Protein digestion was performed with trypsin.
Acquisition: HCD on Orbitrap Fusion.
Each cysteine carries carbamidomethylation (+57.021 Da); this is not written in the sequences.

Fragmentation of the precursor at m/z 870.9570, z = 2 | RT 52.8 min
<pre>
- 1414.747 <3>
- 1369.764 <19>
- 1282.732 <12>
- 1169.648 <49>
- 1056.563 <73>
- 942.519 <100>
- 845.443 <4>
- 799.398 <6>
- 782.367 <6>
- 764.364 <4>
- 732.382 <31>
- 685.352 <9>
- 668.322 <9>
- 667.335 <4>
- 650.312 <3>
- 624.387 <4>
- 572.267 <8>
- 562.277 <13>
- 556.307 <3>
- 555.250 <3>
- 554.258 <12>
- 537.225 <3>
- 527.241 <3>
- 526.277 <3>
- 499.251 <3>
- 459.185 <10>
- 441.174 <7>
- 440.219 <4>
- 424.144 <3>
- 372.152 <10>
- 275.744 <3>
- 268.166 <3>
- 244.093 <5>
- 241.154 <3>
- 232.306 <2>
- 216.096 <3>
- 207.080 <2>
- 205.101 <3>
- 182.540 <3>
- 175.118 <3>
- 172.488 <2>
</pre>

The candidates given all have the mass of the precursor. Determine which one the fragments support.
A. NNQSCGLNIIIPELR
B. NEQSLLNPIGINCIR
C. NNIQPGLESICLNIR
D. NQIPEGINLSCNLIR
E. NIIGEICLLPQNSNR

Answer: B

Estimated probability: 0.99
Peak assignments: y1 at 175.118; a2 at 216.096; b2 at 244.093; internal PIG at 268.166; b3 at 372.152; b4-18 at 441.174; b4 at 459.185; b5-18 at 554.258; y4 at 562.277; b5 at 572.267; b6-18 at 667.335; b6-17 at 668.322; b6 at 685.352; y6 at 732.382; b7-17 at 782.367; b7 at 799.398; y8 at 942.519; y9 at 1056.563; y10 at 1169.648; y11 at 1282.732; y12 at 1369.764